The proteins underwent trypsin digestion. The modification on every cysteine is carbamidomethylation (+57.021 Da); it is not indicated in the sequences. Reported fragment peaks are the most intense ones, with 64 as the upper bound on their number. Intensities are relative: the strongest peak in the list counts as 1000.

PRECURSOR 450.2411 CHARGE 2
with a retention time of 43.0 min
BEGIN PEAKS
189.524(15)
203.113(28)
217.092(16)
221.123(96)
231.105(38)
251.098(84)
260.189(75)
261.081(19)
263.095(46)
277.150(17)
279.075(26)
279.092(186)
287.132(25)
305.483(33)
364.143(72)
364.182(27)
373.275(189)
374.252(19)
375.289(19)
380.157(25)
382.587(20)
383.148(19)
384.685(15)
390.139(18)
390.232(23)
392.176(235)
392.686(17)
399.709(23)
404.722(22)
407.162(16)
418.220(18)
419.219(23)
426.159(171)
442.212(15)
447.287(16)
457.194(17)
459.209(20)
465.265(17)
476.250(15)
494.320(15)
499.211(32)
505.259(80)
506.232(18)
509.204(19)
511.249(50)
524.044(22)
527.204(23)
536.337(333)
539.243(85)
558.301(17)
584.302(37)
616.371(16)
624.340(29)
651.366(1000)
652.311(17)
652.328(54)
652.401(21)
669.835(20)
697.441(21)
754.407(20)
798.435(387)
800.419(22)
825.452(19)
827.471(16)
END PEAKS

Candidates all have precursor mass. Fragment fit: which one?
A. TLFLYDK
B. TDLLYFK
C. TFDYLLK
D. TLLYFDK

C, i.e. TFDYLLK.

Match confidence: 85%
Peak assignments:
* 651.366 = y5
* 798.435 = y6
* 536.337 = y4
* 392.176 = internal DYL
* 373.275 = y3
* 279.092 = internal DY
* 426.159 = internal FDY
* 221.123 = a2
* 539.243 = internal FDYL
* 251.098 = internal DY-CO
* 505.259 = internal DYLL
* 260.189 = y2
* 364.143 = b3
* 499.211 = a4
* 527.204 = b4
* 390.232 = internal YLL
* 509.204 = b4-H2O
* 277.150 = internal YL